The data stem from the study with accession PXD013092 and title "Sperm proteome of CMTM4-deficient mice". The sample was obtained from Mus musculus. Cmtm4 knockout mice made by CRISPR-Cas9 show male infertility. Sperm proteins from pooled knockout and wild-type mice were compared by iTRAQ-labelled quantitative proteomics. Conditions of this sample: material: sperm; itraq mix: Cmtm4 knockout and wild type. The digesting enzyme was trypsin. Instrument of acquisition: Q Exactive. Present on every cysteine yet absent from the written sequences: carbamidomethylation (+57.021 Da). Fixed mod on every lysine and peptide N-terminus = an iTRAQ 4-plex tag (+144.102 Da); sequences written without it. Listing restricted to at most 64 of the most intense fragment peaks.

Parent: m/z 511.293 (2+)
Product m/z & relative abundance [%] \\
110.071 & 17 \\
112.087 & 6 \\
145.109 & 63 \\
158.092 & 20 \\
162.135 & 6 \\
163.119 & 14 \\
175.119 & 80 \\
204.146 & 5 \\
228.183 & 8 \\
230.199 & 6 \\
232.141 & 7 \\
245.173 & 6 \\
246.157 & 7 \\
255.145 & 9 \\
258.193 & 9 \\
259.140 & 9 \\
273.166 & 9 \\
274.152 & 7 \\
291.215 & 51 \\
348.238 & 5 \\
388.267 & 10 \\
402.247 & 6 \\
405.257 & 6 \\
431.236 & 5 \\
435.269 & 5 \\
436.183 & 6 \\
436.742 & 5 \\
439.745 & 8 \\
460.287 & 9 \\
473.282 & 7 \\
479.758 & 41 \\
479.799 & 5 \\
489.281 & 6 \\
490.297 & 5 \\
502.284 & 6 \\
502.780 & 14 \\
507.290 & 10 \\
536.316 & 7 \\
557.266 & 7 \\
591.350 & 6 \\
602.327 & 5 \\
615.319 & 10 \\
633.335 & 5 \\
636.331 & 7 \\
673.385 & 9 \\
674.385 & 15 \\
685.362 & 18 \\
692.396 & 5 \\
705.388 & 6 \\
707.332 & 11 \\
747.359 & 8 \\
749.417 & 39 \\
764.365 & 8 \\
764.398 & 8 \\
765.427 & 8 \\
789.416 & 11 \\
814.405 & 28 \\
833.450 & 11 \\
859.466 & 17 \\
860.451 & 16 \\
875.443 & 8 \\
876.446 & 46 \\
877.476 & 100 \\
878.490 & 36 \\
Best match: QGTTTLTR
How sure: 0.99
Alternative assignments: none
Modifications: only the fixed ones | Bonds covered: 6 of 7 | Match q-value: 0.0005 | From protein: Ciliary microtubule inner protein 4 (Cimip4, Q9D9J2) | Taxon: Mus musculus | Observed mass: 1020.571 Da | Order not fixed by the main ion series: L6-T7
Labelled peaks:
m/z 112.087: imm R-NH3
m/z 145.109: cleaved tag
m/z 158.092: y(1)-NH3
m/z 175.119: y(1)
m/z 245.173: a(1)
m/z 259.140: y(2)-NH3
m/z 273.166: b(1)
m/z 431.236: b(3)
m/z 490.297: y(4)
m/z 502.284: precursor-H2O^2+
m/z 502.780: precursor-NH3^2+
m/z 591.350: y(5)
m/z 615.319: b(5)-H2O
m/z 633.335: b(5)
m/z 674.385: y(6)-H2O
m/z 692.396: y(6)
m/z 749.417: y(7)